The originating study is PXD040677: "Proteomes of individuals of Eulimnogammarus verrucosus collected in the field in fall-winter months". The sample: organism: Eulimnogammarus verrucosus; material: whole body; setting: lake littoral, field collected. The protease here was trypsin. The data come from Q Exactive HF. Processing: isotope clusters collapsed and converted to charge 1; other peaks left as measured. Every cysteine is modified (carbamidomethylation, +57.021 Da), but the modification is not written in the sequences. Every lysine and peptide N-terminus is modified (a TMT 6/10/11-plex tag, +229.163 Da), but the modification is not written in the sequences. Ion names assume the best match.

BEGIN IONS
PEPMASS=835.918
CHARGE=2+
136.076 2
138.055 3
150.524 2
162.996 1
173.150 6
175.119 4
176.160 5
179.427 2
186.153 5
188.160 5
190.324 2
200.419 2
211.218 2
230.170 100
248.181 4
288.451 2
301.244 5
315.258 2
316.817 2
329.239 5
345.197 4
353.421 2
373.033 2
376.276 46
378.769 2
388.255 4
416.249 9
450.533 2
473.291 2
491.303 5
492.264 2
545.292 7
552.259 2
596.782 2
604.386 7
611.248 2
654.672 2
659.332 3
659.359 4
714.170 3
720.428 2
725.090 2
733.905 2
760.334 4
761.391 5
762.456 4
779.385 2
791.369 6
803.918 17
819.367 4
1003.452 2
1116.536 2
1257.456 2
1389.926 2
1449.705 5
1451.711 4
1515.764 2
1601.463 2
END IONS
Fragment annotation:
y1: 376.276
y2: 491.303
y3: 604.386
b1: 416.249
b2: 545.292
b3: 659.332
b4: 819.367
y2-H2O: 473.291
b6-CH4SO: 1003.452
b7-CH4SO: 1116.536
a1: 388.255
a4: 791.369
parent-CH4SO²⁺: 803.918
whole tag: 230.170
Shortlist:
* WENCM(+15.99)TIDK (high, 99%)
Modified residues: oxidation on M5
Calculated monoisotopic mass: 1669.8210 Da
Explained intensity: 64%
Observed mass: 1669.821 Da